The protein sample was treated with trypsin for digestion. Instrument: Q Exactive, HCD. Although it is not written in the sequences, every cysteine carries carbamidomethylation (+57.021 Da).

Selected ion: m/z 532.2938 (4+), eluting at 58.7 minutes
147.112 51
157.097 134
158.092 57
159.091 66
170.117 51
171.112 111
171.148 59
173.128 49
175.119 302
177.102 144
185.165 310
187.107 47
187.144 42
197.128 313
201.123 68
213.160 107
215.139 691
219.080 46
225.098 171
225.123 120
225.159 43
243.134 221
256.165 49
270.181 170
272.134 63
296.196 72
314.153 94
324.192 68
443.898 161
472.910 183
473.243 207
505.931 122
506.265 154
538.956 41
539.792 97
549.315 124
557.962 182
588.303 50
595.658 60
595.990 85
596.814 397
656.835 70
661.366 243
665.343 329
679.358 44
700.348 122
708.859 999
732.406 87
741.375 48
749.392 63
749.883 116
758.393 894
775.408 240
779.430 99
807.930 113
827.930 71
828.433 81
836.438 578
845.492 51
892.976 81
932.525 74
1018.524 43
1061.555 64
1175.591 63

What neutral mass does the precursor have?
2125.146 Da, calculated as (m/z − 1.00728) × 4.

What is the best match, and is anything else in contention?
1. ELVLGVVSHNFRPEFINR 0.99

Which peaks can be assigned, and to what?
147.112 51 ?
157.097 134 int GV
158.092 57 y1-NH3
159.091 66 ?
170.117 51 ?
171.112 111 int LG
171.148 59 ?
173.128 49 ?
175.119 302 y1
177.102 144 ?
185.165 310 int LV-CO
187.107 47 int VS
187.144 42 ?
197.128 313 ?
201.123 68 ?
213.160 107 int LV
215.139 691 a2
219.080 46 ?
225.098 171 int SH
225.123 120 b2-H2O
225.159 43 ?
243.134 221 b2
256.165 49 int GVV
270.181 170 int VLG
272.134 63 y2-NH3
296.196 72 ?
314.153 94 ?
324.192 68 b3-H2O
443.898 161 y10(3+)
472.910 183 y11(3+)
473.243 207 y11(3+) iso1
505.931 122 y12(3+)
506.265 154 y12(3+) iso1
538.956 41 y13(3+)
539.792 97 y8(2+)
549.315 124 y4
557.962 182 y14(3+)
588.303 50 y9-NH3(2+)
595.658 60 y15(3+)
595.990 85 y15(3+) iso1
596.814 397 y9(2+)
656.835 70 y10-NH3(2+)
661.366 243 ?
665.343 329 y10(2+)
679.358 44 ?
700.348 122 y11-NH3(2+)
708.859 999 y11(2+)
732.406 87 ?
741.375 48 ?
749.392 63 y12-H2O(2+)
749.883 116 y12-NH3(2+)
758.393 894 y12(2+)
775.408 240 y6
779.430 99 ?
807.930 113 y13(2+)
827.930 71 y14-NH3(2+)
828.433 81 y14-NH3(2+) iso1
836.438 578 y14(2+)
845.492 51 ?
892.976 81 y15(2+)
932.525 74 ?
1018.524 43 ?
1061.555 64 y8-NH3
1175.591 63 y9-NH3

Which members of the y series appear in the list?
y1, y4, y6, y8, y9, y10, y11, y12, y13, y14 and y15.

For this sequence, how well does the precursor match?
Against the calculated m/z of 532.2931, the error is +1.3 ppm.

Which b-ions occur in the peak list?
b2.

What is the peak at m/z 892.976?
m/z 892.976 is y15(2+): the last 15 residues (LGVVSHNFRPEFINR), charge 2+.